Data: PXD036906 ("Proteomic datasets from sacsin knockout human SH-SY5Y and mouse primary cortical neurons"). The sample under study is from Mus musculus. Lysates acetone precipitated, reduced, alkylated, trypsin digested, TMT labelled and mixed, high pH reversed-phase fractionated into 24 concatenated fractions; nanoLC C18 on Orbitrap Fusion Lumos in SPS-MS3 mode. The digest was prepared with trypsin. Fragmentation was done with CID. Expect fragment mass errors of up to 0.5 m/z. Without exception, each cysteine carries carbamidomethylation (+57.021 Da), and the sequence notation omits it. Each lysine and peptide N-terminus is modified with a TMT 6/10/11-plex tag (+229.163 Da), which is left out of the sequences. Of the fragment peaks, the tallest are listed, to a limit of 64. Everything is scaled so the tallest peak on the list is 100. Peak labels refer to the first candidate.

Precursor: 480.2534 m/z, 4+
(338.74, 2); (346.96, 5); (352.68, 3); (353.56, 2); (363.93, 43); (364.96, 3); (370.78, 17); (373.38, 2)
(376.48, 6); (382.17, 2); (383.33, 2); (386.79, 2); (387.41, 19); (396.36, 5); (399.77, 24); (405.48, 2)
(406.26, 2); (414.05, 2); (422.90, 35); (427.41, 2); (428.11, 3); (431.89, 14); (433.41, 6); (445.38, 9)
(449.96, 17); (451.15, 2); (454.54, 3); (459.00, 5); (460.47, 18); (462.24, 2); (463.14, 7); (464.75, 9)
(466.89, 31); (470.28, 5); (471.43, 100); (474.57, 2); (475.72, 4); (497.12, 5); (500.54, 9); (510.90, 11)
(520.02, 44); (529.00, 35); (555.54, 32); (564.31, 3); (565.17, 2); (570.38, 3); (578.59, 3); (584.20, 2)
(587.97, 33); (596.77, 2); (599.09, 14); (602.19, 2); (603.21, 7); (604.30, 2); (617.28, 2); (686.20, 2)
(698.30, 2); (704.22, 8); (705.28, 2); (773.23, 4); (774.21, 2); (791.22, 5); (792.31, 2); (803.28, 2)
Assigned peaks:
- 363.93: y4(2+)
- 529.00: y8(2+)
- 587.97: b10-H2O(2+)
- 460.47: b7(2+)
- 449.96: y6(2+)
- 431.89: b6(2+)
- 510.90: b8(2+)
- 500.54: y7(2+)
- 704.22: b4
- 603.21: b3
- 791.22: b5
- 773.23: b5-H2O
- 564.31: y9(2+)
- 774.21: b5-H2O iso1
- 792.31: b5 iso1
- 705.28: b4 iso1
- 604.30: b3 iso1
Hits:
1. EEDTSAGTGDPPRK 99%
Modified residues: only the fixed ones | Chemical formula: C74[13C]8H134N20[15N]2O30 | Calculated mass: 1916.9845 Da | Precursor mass error: -0.0 ppm | Intensity explained: 33% | Source protein: Ubiquitin carboxyl-terminal hydrolase 5 (Usp5, P56399) | Location: 81-94 | Species: Mus musculus | Observed mass: 1916.984 Da | Order not fixed by the main ion series: E1-D3, G9-D10, P11-K14